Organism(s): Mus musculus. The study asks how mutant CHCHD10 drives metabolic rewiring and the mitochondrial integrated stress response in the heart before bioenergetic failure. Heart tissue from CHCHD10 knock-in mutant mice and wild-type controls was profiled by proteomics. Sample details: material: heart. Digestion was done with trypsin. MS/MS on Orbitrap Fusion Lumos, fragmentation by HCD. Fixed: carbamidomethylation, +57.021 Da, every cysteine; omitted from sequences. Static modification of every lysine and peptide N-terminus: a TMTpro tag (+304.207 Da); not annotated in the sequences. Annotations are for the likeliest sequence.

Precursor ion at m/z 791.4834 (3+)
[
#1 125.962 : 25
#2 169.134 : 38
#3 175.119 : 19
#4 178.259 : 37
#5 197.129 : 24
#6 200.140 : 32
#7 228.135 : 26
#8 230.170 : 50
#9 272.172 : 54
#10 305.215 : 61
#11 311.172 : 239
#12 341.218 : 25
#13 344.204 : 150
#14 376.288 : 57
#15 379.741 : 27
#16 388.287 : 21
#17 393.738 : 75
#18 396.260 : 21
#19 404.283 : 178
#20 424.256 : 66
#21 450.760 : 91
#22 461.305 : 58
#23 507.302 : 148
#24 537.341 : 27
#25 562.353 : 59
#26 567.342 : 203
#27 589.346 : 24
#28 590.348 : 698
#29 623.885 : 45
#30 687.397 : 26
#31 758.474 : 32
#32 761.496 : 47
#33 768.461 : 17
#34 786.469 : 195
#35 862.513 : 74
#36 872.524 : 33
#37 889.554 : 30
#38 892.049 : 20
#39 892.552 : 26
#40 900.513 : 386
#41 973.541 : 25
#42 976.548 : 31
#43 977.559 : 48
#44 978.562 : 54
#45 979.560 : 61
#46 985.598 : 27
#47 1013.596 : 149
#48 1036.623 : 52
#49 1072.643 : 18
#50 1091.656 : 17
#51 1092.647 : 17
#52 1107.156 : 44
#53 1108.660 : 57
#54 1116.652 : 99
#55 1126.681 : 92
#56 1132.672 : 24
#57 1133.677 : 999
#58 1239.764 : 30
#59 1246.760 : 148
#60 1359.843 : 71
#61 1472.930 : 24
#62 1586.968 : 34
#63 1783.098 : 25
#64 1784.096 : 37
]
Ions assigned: y1 +R = 175.119; y2 +P = 272.172; y4 +GK = 761.496; y5 +Q = 889.554; y6 +F = 1036.623; y7 +P = 1133.677; y7(2+) = 567.342; y8 +I = 1246.760; y8(2+) = 623.885; y9 +L = 1359.843; y10 +L = 1472.930; y11 +N = 1586.968; y13 +PV = 1783.098; y13(2+) = 892.049; b1 +V = 404.283; b2 +G = 461.305; b3 +E = 590.348; b4 +P = 687.397; b5 +V = 786.469; b6 +N = 900.513; b7 +L = 1013.596; b8 +L = 1126.681; b9 +I = 1239.764; y5-17 = 872.524; y7-17 = 1116.652; b5-18 = 768.461; a1 = 376.288; a3 = 562.353; a5 = 758.474; a7 = 985.598; int. PV-28 = 169.134; int. PV = 197.129; int. NL-28 = 200.140; int. NL = 228.135; int. PVN = 311.172; int. NLL = 341.218; int. PVNL = 424.256; int. PVNLL = 537.341; int. PFQGK = 862.513; tag ion = 305.215; y13(2+) 13C = 892.552; y13 13C = 1784.096
Best match: VGEPVNLLIPFQGKPR
Conf.: 99%
Elemental formula: C98[13C]14H184N24[15N]4O27
Matched intensity: 81%
Bond coverage: 14 of 15
Organism: Mus musculus
Neutral mass: 2371.428 Da
Order taken from the database: G13-K14